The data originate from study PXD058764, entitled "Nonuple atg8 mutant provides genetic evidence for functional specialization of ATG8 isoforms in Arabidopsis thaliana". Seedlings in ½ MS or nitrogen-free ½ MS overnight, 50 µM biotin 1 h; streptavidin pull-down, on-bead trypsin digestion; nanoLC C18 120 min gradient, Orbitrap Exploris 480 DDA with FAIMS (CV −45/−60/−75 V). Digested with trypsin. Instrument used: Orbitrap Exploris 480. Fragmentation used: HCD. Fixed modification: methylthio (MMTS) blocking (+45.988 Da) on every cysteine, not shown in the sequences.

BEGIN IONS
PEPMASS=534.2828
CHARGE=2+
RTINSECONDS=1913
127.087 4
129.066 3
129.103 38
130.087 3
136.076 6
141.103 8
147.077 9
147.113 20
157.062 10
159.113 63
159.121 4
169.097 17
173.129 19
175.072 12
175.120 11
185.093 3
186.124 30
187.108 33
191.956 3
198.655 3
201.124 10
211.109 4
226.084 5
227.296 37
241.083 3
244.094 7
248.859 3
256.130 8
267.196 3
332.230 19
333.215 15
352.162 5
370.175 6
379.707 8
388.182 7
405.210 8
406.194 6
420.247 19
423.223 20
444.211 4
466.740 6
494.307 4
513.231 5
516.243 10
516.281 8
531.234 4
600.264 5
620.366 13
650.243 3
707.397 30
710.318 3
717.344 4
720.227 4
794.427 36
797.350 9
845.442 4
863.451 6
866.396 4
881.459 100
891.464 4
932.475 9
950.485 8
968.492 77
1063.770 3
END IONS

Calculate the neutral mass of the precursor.
From (m/z − 1.00728) × 2 we get 1066.551 Da.

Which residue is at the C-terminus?
It is lysine (K).

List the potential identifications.
1. VSSSSSLSSVK - secure, 99%

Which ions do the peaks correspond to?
{"y1-H2O": 129.10, "y1-NH3": 130.09, "SS-CO internal": 147.08, "y1": 147.11, "SS-H2O internal": 157.06, "a2": 159.11, "b2-H2O": 169.10, "SL-CO internal": 173.13, "SS internal": 175.07, "b2": 187.11, "SL internal": 201.12, "b3-H2O": 256.13, "y3": 333.22, "y4": 420.25, "y6": 620.37, "y7": 707.40, "b8-H2O": 717.34, "y8": 794.43, "y9-H2O": 863.45, "y9": 881.46, "y10-H2O": 950.49, "y10": 968.49}

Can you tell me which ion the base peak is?
The signal at m/z 881.459 is annotated y9: the last 9 residues (SSSSLSSVK), charge 1+.

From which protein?
tRNA (carboxymethyluridine(34)-5-O)-methyltransferase (TRM9, Q94A09), residues 56 to 66; it is shared, with other genes numbering 2.